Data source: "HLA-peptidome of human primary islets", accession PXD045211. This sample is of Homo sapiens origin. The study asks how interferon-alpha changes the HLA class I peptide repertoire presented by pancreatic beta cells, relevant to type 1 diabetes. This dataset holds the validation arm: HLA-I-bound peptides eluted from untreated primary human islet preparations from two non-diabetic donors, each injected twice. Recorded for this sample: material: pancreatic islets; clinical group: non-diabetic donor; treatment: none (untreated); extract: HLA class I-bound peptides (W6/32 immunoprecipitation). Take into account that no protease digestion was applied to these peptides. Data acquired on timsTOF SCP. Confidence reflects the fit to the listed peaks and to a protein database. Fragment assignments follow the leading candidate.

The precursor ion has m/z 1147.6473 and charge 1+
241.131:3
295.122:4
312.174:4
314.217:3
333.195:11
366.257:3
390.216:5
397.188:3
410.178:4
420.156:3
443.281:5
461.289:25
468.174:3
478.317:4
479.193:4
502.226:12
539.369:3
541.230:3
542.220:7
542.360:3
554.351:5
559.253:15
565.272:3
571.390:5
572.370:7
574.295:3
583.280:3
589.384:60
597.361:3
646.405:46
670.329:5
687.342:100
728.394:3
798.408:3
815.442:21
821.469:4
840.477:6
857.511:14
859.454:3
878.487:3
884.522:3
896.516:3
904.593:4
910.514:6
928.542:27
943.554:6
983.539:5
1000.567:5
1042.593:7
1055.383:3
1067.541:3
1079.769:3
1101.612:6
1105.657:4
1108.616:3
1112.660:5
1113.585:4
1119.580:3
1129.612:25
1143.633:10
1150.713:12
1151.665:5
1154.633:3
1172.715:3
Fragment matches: [(502.226, "y5"), (559.253, "y6"), (687.342, "y7"), (815.442, "y8"), (943.554, "y9"), (1000.567, "y10"), (333.195, "b3"), (461.289, "b4"), (589.384, "b5"), (646.405, "b6"), (857.511, "b8"), (928.542, "b9"), (1042.593, "b10"), (541.230, "y6-H2O"), (542.220, "y6-NH3"), (670.329, "y7-NH3"), (798.408, "y8-NH3"), (983.539, "y10-NH3"), (571.390, "b5-H2O"), (572.370, "b5-NH3"), (840.477, "b8-NH3"), (910.514, "b9-H2O"), (1129.612, "precursor-H2O"), (314.217, "int(GKK)"), (397.188, "int(PNAN)")]
Peptide call: FGKKKGPNANS (secure)
Modifications: none | Monoisotopic mass: 1146.6146 Da | Precursor error: +22.2 ppm | Protein match: Ubiquitin-like FUBI-ribosomal protein eS30 fusion protein (FAU, P62861) | Residues whose order the peaks leave open: P7-N8